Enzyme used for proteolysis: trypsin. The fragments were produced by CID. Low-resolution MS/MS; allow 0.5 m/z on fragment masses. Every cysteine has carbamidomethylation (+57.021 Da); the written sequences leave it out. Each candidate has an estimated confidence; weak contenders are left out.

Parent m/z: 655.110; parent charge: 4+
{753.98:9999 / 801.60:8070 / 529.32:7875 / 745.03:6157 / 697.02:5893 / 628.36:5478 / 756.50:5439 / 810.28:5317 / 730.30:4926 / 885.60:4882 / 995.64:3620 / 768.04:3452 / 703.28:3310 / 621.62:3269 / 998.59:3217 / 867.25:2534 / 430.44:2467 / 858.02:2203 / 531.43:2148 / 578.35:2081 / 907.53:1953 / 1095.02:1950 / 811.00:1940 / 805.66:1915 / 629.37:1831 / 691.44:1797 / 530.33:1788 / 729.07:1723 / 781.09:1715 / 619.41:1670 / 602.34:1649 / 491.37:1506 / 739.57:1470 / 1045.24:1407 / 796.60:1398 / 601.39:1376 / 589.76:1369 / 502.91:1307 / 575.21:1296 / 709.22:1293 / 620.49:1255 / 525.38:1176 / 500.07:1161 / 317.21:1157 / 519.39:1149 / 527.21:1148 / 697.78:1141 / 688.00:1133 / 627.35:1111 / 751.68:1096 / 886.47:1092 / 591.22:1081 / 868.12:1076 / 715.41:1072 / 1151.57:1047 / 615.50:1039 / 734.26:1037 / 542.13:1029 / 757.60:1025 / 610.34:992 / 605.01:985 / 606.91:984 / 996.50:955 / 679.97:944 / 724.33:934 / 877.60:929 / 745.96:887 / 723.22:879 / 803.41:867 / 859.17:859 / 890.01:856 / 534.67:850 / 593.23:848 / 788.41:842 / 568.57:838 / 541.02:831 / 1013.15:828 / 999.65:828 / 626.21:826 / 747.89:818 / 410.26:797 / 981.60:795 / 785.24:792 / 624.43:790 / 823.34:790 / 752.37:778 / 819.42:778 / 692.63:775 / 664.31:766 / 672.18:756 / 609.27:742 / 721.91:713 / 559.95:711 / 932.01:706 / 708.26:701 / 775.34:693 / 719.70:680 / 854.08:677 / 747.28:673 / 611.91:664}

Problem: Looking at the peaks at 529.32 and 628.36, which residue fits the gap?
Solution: They sit 99.04 apart, and that matches valine (V) (residue mass 99.07).

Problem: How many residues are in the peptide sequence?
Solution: 22 amino acid residues.

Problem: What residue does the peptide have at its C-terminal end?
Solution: It is lysine (K).

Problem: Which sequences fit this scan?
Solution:
#1 YLIDCEVERINTILEQVVILGK (prob. 0.99)

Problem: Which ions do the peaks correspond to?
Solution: 317.21 is y3 | 529.32 is y5 | 530.33 is y5 M+1 | 589.76 is b9^2+ | 606.91 is y11^2+ | 628.36 is y6 | 629.37 is y6 M+1 | 703.28 is b11^2+ | 745.03 is b12-H2O^2+ | 753.98 is b12^2+ | 756.50 is y7 | 757.60 is y7 M+1 | 801.60 is b13-H2O^2+ | 810.28 is b13^2+ | 854.08 is y15-H2O^2+ | 885.60 is y8 | 886.47 is y8 M+1 | 981.60 is y9-NH3 | 995.64 is b16^2+ | 998.59 is y9 | 999.65 is y9 M+1 | 1045.24 is b17^2+

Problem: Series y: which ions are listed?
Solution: y3, y5, y6, y7, y8, y9 and y11.

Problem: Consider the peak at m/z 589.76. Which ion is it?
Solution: The identity of the m/z 589.76 peak is b9^2+: the first 9 residues (YLIDCEVER), charge 2+.

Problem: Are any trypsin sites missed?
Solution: Uncut after R9; total 1.